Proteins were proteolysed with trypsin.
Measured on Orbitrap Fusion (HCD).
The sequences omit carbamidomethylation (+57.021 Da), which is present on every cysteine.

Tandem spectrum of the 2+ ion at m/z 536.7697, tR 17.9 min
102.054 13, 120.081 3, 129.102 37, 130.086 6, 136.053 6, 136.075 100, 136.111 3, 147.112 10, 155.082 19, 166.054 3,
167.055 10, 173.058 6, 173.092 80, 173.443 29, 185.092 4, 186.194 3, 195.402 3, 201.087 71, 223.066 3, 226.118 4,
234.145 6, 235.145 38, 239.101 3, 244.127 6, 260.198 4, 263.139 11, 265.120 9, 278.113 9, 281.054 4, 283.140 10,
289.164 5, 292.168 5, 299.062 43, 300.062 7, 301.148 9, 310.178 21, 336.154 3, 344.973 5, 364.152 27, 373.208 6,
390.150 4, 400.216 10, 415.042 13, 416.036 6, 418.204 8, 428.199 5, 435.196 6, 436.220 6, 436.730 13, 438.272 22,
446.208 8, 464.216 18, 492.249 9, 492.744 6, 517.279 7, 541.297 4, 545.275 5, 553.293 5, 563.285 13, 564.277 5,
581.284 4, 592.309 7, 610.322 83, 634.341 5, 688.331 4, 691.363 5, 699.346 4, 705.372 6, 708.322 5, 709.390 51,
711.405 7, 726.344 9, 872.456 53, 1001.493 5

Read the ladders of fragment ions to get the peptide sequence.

The precursor, m/z 536.7697 with charge state 2+, has neutral mass 1071.525 Da.

y series, C-terminal residue first, counted from water plus a proton (19.018):
y1 147.112: +128.094 = K
y2 310.178: +163.066 = Y
y3 438.272: +128.094 = K
y4 553.293: +115.021 = D
y5 610.322: +57.029 = G
y6 709.390: +99.068 = V
y7 872.456: +163.066 = Y
y8 1001.493: +129.037 = E
Last y ion to whole peptide (MH+): 71.04 = A

b ions: N-terminus first, starting mass one proton (1.007):
b2 201.087: +200.080 = a gap (could be A + E, in either order)
b3 364.152: +163.065 = Y

Calculated mass 1071.524 Da; matched peptide AEYVGDKYK.

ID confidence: 99%
Assignments:
102.054	imm. E
129.102	y(1)-H2O
130.086	y(1)-NH3
136.075	imm. Y
147.112	y(1)
173.092	a(2)
201.087	b(2)
235.145	internal YV-CO
244.127	internal DK
263.139	internal YV
292.168	y(2)-H2O
310.178	y(2)
336.154	a(3)
364.152	b(3)
400.216	internal VGDK
436.730	y(7)^2
438.272	y(3)
464.216	internal GDKY
492.249	y(8)-H2O^2
492.744	y(8)-NH3^2
553.293	y(4)
592.309	y(5)-H2O
610.322	y(5)
709.390	y(6)
872.456	y(7)
1001.493	y(8)